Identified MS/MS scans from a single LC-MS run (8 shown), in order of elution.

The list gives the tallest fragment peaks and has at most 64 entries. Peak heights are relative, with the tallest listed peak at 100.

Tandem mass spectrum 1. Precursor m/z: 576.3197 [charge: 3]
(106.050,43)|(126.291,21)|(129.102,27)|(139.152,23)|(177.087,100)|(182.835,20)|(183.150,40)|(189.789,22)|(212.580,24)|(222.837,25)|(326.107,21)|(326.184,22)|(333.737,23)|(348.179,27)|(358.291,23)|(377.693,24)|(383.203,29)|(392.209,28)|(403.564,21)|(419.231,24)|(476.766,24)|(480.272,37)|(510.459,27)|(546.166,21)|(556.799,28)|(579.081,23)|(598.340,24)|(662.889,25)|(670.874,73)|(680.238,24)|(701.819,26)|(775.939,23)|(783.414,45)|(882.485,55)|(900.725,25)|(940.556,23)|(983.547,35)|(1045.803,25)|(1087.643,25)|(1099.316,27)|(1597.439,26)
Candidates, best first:
  RKPESNAVTKTAGPIAS [very likely]
Mods: none
Chemical formula: C73H127N23O25
Calculated monoisotopic mass: 1725.9373 Da
Precursor mass error: -0.0 ppm
Marked peaks: y1 106.050; y2 177.087; b5 598.340; b7 783.414; b7^2 392.209; b8 882.485; b13^2 670.874; b15^2 775.939; y12-17^2 556.799; b6-17^2 348.179; b7-18^2 383.203

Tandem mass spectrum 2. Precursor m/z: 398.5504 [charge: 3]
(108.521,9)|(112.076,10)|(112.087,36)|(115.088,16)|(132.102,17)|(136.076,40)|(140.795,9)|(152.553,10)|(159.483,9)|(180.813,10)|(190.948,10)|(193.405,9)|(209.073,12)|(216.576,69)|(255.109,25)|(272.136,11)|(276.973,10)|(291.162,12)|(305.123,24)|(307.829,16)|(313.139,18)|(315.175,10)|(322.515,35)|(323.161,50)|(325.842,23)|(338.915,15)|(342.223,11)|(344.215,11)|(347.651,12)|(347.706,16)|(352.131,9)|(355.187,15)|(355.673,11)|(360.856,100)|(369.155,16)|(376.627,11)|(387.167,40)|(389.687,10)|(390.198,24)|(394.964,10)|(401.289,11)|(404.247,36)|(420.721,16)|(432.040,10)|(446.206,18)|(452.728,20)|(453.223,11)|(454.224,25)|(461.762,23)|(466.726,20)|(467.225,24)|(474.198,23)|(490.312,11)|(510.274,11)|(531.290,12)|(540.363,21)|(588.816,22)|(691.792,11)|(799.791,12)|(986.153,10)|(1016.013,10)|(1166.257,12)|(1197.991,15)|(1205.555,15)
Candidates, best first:
  DRDSYRRIL [near certain]
Mods: none
Chemical formula: C50H84N18O16
Calculated monoisotopic mass: 1192.6313 Da
Precursor mass error: -1.6 ppm
Marked peaks: y1 132.102; y3 401.289; y6^2 404.247; y7^2 461.762; b2 272.136; b3 387.167; b4 474.198; y4-17 540.363; b2-17 255.109; b3-18 369.155; b7-17^2 466.726; Imm-R-17 112.087; Imm-Y 136.076; b7-17^2 iso1 467.225

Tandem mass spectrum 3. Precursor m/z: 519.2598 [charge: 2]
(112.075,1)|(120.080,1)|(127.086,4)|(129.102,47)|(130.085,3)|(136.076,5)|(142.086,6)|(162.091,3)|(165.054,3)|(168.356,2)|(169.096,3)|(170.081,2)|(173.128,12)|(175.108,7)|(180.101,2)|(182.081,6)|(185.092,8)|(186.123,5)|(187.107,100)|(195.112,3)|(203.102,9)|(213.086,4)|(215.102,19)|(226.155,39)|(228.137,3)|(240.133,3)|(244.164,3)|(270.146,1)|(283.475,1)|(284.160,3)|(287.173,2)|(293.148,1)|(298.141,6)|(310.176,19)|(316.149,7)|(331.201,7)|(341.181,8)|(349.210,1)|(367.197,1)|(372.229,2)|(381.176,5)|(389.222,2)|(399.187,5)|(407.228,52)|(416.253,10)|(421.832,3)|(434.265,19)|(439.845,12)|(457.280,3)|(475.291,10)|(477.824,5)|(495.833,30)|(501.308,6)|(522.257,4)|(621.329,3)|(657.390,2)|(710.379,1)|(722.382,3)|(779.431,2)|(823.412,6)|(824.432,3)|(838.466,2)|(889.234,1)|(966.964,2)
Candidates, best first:
  DVTTVDPKY [near certain]
Mods: none
Chemical formula: C46H72N10O17
Calculated monoisotopic mass: 1036.5077 Da
Precursor mass error: -2.5 ppm
Marked peaks: y1 182.081; y2 310.176; y3 407.228; y4 522.257; y5 621.329; y7 823.412; b2 215.102; b3 316.149; y2-17 293.148; b3-18 298.141; b4-18 399.187; a2 187.107; int(TT-28) 175.108; int(DP-28) 185.092; int(TT) 203.102; int(DP) 213.086; int(PK) 226.155; int(DPK) 341.181; Imm-Y 136.076

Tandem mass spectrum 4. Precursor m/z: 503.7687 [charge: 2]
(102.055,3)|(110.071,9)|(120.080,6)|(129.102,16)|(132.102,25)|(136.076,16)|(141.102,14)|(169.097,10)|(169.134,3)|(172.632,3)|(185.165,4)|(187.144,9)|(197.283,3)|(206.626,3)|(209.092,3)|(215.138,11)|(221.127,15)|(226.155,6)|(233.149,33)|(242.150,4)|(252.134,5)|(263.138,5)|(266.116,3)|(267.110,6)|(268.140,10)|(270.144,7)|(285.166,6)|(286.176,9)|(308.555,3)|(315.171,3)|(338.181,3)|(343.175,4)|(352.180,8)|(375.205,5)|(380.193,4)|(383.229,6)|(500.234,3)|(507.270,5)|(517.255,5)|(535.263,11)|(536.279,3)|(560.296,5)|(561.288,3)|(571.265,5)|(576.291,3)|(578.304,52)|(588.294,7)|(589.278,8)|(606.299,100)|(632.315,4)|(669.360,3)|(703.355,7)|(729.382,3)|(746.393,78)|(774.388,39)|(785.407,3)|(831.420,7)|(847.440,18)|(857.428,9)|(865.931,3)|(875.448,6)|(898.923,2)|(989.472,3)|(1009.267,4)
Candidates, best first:
  QRYSAPATL [near certain]
Mods: none
Chemical formula: C44H71N13O14
Calculated monoisotopic mass: 1005.5243 Da
Precursor mass error: -1.5 ppm
Marked peaks: y1 132.102; y2 233.149; b2 285.166; b4 535.263; b5 606.299; b6 703.355; b6^2 352.180; b7 774.388; y2-18 215.138; y3-18 286.176; y4-18 383.229; b4-18 517.255; b5-18 588.294; b5-17 589.278; b6-18^2 343.175; b8-18 857.428; a4 507.270; a5 578.304; a7 746.393; int(AP-28) 141.102; int(AP) 169.097; int(PAT-18) 252.134; int(PAT) 270.144; Imm-Y 136.076

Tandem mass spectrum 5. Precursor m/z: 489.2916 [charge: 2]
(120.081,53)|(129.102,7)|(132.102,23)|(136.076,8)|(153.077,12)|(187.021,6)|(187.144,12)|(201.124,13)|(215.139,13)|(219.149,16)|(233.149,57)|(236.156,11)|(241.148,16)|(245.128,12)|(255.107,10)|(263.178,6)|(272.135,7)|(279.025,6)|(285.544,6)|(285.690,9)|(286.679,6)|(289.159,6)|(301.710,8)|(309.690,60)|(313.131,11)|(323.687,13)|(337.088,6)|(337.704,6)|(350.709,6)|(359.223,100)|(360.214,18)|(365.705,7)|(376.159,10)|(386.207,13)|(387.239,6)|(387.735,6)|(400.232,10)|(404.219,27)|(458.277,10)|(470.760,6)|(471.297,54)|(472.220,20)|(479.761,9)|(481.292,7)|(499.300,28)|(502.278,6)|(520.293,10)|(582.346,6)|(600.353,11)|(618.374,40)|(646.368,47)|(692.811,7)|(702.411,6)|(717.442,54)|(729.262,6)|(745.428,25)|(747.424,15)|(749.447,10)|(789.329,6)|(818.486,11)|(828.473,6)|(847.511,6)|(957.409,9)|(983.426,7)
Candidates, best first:
  DRKVFVTL [near certain]
Mods: none
Chemical formula: C45H76N12O12
Calculated monoisotopic mass: 976.5706 Da
Precursor mass error: -2.0 ppm
Marked peaks: y1 132.102; y2 233.149; b2 272.135; b3 400.232; b4 499.300; b5 646.368; b5^2 323.687; b6 745.428; y2-18 215.139; b2-17 255.107; b4-18 481.292; b4-18^2 241.148; b7-18 828.473; a5 618.374; a6 717.442; Imm-F 120.081

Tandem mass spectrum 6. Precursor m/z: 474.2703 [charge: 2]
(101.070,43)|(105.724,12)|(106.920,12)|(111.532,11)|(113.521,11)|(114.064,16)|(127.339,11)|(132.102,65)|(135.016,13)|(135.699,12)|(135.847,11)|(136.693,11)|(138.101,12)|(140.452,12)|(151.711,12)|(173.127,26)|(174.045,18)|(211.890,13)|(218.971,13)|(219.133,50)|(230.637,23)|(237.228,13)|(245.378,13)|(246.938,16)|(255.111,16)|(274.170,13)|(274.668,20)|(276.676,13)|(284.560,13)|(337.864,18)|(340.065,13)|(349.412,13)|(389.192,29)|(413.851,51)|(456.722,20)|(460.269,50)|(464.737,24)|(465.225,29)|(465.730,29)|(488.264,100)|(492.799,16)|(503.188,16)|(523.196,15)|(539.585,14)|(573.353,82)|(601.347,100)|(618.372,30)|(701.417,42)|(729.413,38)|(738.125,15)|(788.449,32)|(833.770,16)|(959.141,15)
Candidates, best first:
  MRTVIQSL [very likely]
Mods: none
Chemical formula: C40H74N12O12S
Calculated monoisotopic mass: 946.5270 Da
Precursor mass error: -1.0 ppm
Marked peaks: y1 132.102; y2 219.133; y4 460.269; b3 389.192; b4 488.264; b5 601.347; b6 729.413; a5 573.353; Imm-Q 101.070

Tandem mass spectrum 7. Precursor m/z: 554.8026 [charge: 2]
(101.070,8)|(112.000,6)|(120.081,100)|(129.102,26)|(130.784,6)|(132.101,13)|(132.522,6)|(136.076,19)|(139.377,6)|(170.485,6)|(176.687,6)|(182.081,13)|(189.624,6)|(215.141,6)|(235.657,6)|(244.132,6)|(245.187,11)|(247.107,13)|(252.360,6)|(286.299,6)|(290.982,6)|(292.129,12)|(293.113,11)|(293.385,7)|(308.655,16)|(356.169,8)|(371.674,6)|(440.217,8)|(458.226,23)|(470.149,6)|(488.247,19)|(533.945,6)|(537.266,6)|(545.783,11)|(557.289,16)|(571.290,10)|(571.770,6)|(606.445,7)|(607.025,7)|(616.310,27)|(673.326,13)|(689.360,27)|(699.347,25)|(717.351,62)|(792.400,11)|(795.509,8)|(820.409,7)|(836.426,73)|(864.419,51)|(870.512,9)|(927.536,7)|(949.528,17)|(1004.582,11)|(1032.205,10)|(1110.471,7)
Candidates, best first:
  TRTEQTFIL [near certain]
Mods: none
Chemical formula: C49H81N13O16
Calculated monoisotopic mass: 1107.5924 Da
Precursor mass error: -1.6 ppm
Marked peaks: y1 132.101; y2 245.187; b4 488.247; b5 616.310; b5^2 308.655; b6 717.351; b7 864.419; b6-18 699.347; a6 689.360; a7 836.426; Imm-Q 101.070; Imm-F 120.081

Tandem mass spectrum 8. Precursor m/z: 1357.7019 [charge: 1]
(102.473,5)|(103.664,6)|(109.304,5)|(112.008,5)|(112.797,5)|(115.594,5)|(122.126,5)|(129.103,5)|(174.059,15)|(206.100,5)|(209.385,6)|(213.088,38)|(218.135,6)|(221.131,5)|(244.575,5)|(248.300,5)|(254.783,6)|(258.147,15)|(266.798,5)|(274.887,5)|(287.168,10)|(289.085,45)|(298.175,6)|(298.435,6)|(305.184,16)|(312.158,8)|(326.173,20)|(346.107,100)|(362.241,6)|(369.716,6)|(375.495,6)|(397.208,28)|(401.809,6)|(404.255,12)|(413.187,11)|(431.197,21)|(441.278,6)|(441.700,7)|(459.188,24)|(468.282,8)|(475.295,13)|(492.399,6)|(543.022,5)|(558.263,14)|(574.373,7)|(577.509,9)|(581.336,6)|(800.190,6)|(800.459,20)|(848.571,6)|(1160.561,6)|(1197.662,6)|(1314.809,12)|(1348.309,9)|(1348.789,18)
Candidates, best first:
  [Acetyl]-MDGIVPDIAVGTK [near certain]
Mods: acetylation on the N-terminus
Chemical formula: C59H100N14O20S
Calculated monoisotopic mass: 1356.6959 Da
Precursor mass error: -0.9 ppm
Marked peaks: y3 305.184; y4 404.255; y5 475.295; y8 800.459; b1 174.059; b2 289.085; b3 346.107; b4 459.188; b5 558.263; y1-18 129.103; a4 431.197; int(VGT) 258.147; int(VPD) 312.158; int(PDI) 326.173; int(PDIA) 397.208

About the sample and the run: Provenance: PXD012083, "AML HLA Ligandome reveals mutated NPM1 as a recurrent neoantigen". Sample species: Homo sapiens. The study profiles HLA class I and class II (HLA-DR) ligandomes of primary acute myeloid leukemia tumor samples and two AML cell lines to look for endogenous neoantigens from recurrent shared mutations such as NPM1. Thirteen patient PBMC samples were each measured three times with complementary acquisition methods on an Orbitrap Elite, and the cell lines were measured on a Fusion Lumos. Sample details: material: peripheral blood mononuclear cells; clinical group: acute myeloid leukemia; extract: HLA-bound peptides (immunoprecipitation). The peptides were not produced by a protease digestion step. Dissociation method: HCD.